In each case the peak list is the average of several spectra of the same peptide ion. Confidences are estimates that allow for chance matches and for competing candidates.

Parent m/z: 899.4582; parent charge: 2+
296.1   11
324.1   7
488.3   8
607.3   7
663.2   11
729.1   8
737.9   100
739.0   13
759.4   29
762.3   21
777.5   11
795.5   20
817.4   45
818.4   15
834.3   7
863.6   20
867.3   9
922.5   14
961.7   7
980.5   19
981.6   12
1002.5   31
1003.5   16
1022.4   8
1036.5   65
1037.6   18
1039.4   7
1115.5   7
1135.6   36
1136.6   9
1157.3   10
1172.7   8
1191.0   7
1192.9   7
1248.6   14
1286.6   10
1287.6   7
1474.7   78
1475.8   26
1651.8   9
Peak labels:
- y4+, 488.3
- y7+ +GTL, 759.4
- y8+ +Y, 922.5
- y9+ +N, 1036.5
- y10+ +V, 1135.6
- y11+ +L, 1248.6
- y13+ +PE, 1474.7
- y13++, 737.9
- b2+ +C(cam)Y, 324.1
- b5+ +PEL, 663.2
- b6+ +V, 762.3
- b8+ +NY, 1039.4
- b14+, 1651.8
- b8-NH3+, 1022.4
- a2+, 296.1
- y9+ 13C, 1037.6
- y10+ 13C, 1136.6
- y13+ 13C, 1475.8
Plausible peptides:
- C(cam)YPELVNYGTLDLLK: 99%
Chemical formula: C82H128N18O25S
Calculated mass: 1796.9019 Da
Matched intensity: 61%
Protein match: Actin-related protein 2/3 complex subunit 2 (arc2, O14241)
Stretches of unproven order: C1-Y2, P3-E4, G9-L11, D12-L14

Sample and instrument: The sample was obtained from Schizosaccharomyces pombe. Fragmentation was done with CID. Fragment tolerance: 0.5 m/z.